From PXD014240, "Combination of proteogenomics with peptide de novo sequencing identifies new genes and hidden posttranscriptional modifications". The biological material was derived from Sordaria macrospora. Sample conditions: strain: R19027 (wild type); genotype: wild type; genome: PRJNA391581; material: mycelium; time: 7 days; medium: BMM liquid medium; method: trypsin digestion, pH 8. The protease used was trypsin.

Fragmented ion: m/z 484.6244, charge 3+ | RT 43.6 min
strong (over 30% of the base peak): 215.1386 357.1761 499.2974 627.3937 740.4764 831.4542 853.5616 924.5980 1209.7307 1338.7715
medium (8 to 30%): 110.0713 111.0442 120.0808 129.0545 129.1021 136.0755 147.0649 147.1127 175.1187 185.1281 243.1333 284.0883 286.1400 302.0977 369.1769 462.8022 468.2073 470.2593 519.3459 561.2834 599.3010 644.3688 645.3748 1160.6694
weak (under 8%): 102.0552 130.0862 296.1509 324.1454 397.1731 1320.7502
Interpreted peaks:
175.1187 → y1 +R
499.2974 → y4 +PQV
627.3937 → y5 +K
740.4764 → y6 +I
853.5616 → y7 +I
924.5980 → y8 +A
462.8022 → y8 2+
519.3459 → y9 2+ +I
1209.7307 → y11 +GD
1338.7715 → y12 +E
243.1333 → b2 +IE
599.3010 → b6
1320.7502 → y12-H2O
397.1731 → b4-H2O
1160.6694 → b11-H2O
215.1386 → a2
185.1281 → int IA
284.0883 → int EGD-H2O
286.1400 → int GDI
302.0977 → int EGD
357.1761 → int GDIA
102.0552 → immonium E
First choice: IEGDIAIIKPQVR (confidence 99%)
Mods: none
Molecular formula: C65H114N18O19
Calculated mass: 1450.8508 Da
Backbone bonds with an ion: 9 of 12
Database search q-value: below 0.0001
Organism: Sordaria macrospora
Precursor neutral mass: 1450.851 Da
Order not fixed by the main ion series: G3-D4, P10-V12